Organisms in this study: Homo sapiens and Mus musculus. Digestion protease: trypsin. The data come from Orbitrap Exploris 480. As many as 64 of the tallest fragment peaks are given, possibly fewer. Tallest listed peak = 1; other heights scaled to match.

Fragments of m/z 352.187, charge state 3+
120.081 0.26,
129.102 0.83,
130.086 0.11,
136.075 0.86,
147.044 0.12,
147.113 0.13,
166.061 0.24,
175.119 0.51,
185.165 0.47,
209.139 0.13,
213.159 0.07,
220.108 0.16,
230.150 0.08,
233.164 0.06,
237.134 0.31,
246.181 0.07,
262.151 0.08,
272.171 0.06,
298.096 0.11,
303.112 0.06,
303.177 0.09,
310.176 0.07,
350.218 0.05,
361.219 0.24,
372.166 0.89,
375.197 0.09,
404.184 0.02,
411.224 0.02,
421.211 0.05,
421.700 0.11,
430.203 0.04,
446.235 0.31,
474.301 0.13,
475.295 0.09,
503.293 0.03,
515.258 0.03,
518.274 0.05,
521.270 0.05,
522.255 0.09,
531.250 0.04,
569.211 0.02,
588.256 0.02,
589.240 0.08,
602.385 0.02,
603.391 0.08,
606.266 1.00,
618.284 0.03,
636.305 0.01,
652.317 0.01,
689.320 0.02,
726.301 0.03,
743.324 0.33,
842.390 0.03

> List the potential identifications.
VIVHC(cam)AAER
Reliability: 99%

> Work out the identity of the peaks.
175.12 -> y1 | 185.17 -> a2 | 209.14 -> int VH-CO | 213.16 -> b2 | 237.13 -> int VH | 298.10 -> int HC(cam) | 303.11 -> int C(cam)AA | 350.22 -> int IVH | 372.17 -> y6^2 | 375.20 -> y3 | 421.70 -> y7^2 | 446.24 -> y4 | 588.26 -> y5-H2O | 589.24 -> y5-NH3 | 606.27 -> y5 | 726.30 -> y6-NH3 | 743.32 -> y6 | 842.39 -> y7

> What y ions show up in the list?
y1, y3, y4, y5, y6 and y7.